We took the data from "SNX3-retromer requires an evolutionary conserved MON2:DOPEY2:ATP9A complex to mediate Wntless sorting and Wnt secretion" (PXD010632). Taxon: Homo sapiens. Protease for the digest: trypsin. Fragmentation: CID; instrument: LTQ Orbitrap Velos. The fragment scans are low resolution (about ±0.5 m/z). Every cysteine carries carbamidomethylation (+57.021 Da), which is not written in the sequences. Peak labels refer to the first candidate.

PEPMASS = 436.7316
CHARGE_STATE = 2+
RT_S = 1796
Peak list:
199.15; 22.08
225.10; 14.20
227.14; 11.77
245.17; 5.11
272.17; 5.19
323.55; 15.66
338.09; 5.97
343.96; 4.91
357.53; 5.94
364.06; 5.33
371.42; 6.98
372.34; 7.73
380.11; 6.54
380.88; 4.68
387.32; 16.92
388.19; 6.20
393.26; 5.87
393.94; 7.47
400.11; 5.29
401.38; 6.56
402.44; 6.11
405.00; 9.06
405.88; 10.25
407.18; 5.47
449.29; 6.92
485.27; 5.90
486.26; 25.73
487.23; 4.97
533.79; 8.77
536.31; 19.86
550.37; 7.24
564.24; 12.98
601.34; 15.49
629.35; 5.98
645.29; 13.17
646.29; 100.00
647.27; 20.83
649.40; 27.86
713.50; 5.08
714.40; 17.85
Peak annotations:
272.17 y2
486.26 y4
646.29 y5
227.14 b2
387.32 b3
601.34 b5
629.35 y5-NH3
199.15 a2
388.19 b3 13C
487.23 y4 13C
647.27 y5 13C
Proposed peptide: LICDVSR(+10)
How sure: secure, 99%
Intensity explained: 47% | Cleavages seen: 3 of 6 | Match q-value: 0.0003 | Protein match: Arginine--tRNA ligase, cytoplasmic (RARS1, P54136) | Neutral mass: 871.449 Da | Stretches of unproven order: D4-V5, S6-R7